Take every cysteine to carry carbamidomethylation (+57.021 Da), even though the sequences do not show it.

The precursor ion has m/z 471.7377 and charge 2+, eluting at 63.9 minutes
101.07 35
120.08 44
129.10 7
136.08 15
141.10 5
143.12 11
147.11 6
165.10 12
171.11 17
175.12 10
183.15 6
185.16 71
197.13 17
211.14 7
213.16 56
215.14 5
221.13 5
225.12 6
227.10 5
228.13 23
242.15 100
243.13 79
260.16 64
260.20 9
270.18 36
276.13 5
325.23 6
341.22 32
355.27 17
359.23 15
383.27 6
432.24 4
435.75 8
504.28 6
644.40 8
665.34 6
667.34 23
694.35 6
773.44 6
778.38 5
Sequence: FQYTLDR, less likely
Measured neutral mass: 941.461 Da
Ion assignments:
imm. Q: 101.07
imm. F: 120.08
imm. Y: 136.08
y1: 175.12
b2: 276.13
y4: 504.28
y5: 667.34
y6-NH3: 778.38

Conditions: The enzyme used for digestion was trypsin. The experiment used HCD for fragmentation.